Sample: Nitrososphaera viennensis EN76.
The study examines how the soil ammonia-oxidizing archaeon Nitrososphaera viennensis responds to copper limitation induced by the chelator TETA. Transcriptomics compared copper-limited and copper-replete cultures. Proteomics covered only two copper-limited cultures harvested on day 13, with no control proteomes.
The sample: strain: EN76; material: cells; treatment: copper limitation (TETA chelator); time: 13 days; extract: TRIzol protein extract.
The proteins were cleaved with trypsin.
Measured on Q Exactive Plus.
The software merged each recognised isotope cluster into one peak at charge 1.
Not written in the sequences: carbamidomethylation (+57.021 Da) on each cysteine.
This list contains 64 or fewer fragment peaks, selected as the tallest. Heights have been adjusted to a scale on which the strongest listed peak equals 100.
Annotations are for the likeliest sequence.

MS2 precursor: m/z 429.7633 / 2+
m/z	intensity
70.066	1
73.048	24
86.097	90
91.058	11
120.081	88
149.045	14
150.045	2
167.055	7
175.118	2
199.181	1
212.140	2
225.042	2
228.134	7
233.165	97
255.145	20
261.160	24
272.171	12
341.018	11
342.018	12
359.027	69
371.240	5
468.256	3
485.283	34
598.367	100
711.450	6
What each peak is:
175.118 → y1 +R
272.171 → y2 +P
371.240 → y3 +V
485.283 → y4 +N
598.367 → y5 +I
711.450 → y6 +I
261.160 → b2 +FI
255.145 → y2-NH3
468.256 → y4-NH3
233.165 → a2
228.134 → IN internal
70.066 → immonium P
86.097 → immonium L/I
120.081 → immonium F
First choice: FIINVPR - 99%
Elemental formula: C41H67N11O9; Bond coverage: 6 of 6; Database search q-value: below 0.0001; Source protein: Putative thioesterase superfamily protein (NVIE_024250, A0A060HNE4); Protein positions: 125-131; Residues the ladder does not order: none